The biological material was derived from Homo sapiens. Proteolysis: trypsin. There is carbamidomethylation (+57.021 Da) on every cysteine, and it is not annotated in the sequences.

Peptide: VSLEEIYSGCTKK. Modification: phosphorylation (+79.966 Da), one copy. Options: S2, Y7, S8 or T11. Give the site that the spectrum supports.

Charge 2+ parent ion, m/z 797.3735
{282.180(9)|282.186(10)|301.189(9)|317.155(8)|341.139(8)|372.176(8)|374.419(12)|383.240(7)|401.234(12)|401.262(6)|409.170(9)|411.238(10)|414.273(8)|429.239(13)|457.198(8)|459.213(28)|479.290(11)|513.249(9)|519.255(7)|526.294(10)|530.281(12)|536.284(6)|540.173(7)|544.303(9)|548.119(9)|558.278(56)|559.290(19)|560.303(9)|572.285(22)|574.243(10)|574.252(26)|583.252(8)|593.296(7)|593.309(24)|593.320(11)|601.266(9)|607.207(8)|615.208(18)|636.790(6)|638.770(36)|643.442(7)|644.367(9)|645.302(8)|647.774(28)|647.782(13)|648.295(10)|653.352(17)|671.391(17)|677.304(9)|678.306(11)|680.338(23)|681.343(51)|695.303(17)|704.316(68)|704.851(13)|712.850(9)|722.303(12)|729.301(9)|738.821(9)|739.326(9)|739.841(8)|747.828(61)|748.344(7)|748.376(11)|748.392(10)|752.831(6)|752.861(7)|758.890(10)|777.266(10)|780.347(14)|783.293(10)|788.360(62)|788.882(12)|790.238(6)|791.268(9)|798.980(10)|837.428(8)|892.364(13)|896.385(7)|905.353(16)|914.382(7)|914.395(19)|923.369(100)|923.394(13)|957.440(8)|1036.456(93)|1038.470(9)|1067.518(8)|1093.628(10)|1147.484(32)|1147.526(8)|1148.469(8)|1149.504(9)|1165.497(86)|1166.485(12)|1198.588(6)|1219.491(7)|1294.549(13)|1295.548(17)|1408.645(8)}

VSLEEIY[Phospho]SGCTKK, modified at Y7. Y7, not S8, is consistent with y6+ at 680.338 and b7+ at 914.395. With the modification on Y7 there is a fit to y5+ at 593.309, y6+ at 680.338 and b7+ at 914.395; with it on T11 there is not. The evidence from y7+ at 923.369, y8+ at 1036.456 and y9+ at 1165.497 fits Y7 and not S2.

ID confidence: 0.90
Peak labels: 923.369 (y7+) | 1036.456 (y8+) | 1165.497 (y9+) | 704.316 (y11++) | 788.360 (precursor-H2O++) | 747.828 (y12++) | 558.278 (b5+) | 638.770 (y10-H2O++) | 1147.484 (y9-H2O+) | 647.774 (y10++) | 459.213 (int. SLEE) | 593.309 (y5+) | 680.338 (y6+) | 914.395 (b7+) | 615.208 (int. EEIY[Phospho]) | 653.352 (b6-H2O+) | 1295.548 (y10+ iso1) | 905.353 (y7-H2O+) | 1294.549 (y10+) | 429.239 (b4+) | 530.281 (a5+) | 748.376 (precursor-H3PO4++) | 574.243 (y9-H2O++) | 548.119 (int. Y[Phospho]SGC) | 739.326 (y12-NH3++) | 282.180 (b3-H2O+) | 738.821 (y12-H2O++) | 1148.469 (y9-NH3+) | 583.252 (y9++) | 372.176 (int. LEE) | 896.385 (b7-H2O+) | 519.255 (y4-NH3+) | 536.284 (y4+)